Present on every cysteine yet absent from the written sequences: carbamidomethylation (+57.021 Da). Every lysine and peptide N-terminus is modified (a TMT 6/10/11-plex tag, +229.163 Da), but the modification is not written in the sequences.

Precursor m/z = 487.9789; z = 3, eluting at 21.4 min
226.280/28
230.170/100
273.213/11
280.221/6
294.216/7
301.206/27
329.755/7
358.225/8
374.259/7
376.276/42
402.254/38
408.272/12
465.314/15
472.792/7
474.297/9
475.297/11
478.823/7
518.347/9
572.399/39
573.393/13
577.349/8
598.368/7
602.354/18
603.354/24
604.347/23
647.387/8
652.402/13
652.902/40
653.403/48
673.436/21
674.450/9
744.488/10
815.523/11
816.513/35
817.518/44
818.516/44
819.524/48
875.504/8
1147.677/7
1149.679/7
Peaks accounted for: 376.276: y1 +K; 518.347: y3 +AA; 647.387: y4 +E; 875.504: y6 +VE; 294.216: b1++ +K; 815.523: b3 +VE; 408.272: b3++; 472.792: b4++ +E; 230.170: tag ion
Suggested sequence: KVEEAAK
Confidence: 90%
Modified residues: only the fixed ones; Elemental formula: C57[13C]12H119N12[15N]3O18; Calculated mass: 1460.9171 Da; Mass error: -1.5 ppm; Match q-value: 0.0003; Species: Homo sapiens

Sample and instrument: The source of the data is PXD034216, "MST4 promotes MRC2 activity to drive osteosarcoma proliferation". Material from Homo sapiens was analysed. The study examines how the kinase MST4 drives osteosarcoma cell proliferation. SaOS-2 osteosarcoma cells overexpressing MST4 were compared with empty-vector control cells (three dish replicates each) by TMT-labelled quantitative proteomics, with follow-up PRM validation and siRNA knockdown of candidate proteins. Conditions of this sample: strain: SaOS-2; material: osteosarcoma cells; tmt mix: MST4 overexpression and empty vector control, three replicates each. The protease used was trypsin. These are HCD spectra acquired on Orbitrap Fusion.